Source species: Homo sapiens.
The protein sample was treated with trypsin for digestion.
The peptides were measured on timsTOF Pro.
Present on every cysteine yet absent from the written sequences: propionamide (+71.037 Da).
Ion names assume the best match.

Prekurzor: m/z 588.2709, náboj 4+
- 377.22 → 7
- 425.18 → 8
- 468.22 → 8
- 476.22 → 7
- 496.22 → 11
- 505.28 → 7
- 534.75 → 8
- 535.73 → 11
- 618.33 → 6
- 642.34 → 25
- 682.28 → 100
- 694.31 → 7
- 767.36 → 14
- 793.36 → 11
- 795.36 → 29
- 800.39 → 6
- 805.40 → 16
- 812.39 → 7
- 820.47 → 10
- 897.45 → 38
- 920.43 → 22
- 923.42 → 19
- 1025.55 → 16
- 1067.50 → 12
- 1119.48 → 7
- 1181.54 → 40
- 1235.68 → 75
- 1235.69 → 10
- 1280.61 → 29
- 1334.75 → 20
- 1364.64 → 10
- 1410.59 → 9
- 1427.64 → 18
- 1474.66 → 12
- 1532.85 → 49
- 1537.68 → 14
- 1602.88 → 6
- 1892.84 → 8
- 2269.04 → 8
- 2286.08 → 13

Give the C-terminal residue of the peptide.
K, that is, lysine.

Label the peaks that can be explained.
y3 377.22
y4 505.28
y5 642.34
y6 805.40
y7 920.43
y8 1067.50
y9 1181.54
y10 1280.61
y11 1427.64
b4 425.18
b5 496.22
b7 682.28
b8 795.36
b9 923.42
b10^2 535.73
y12-H2O 1537.68
a8 767.36
internal VNFD 476.22

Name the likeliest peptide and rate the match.
ASEHAADIQM[Oxidation]VNFDYHQMVK
Confidence: high

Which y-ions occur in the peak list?
y3, y4, y5, y6, y7, y8, y9, y10 and y11.

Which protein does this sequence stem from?
Synaptojanin-1 (SYNJ1, O43426), residues 321 to 340.

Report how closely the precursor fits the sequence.
Calculated m/z: 588.2702; error: +1.1 ppm.

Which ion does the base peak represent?
m/z 682.28 = b7; the first 7 residues (ASEHAAD), charge 1+.